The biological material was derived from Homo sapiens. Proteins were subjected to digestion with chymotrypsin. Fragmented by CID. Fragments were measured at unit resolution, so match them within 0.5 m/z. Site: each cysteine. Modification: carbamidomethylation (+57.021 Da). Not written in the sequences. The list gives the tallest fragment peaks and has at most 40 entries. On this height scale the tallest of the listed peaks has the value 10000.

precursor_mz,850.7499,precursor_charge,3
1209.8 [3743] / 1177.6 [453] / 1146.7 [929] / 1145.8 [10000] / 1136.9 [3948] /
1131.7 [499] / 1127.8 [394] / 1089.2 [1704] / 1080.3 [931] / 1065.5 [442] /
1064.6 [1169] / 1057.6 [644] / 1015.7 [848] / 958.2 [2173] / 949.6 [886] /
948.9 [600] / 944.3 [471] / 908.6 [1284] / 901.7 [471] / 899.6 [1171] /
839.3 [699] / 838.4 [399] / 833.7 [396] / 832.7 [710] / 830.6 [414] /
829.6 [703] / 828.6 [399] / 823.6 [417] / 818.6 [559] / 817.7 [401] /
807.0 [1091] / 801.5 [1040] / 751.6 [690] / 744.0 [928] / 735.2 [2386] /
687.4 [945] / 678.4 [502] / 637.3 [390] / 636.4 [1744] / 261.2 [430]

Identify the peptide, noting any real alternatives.
GQSRDAEEAISQTIDTIVDM[Oxidation]IKN (0.99)

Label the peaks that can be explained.
261.2 [y2], 636.4 [y5], 637.3 [y5 M+1], 678.4 [b13-H2O^2], 687.4 [b13^2], 744.0 [b14^2], 801.5 [b15^2], 807.0 [b22^3], 899.6 [b17-H2O^2], 908.6 [b17^2], 944.3 [b9], 949.6 [y8], 958.2 [b18^2], 1015.7 [b19^2], 1057.6 [b10], 1064.6 [y9], 1065.5 [y9 M+1], 1080.3 [b20-H2O^2], 1089.2 [b20^2], 1136.9 [b21-H2O^2], 1145.8 [b21^2], 1177.6 [y10], 1209.8 [b22^2]

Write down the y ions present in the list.
y2, y5, y8, y9 and y10.

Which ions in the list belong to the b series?
b9, b10, b13, b14, b15, b17, b18, b19, b20, b21 and b22.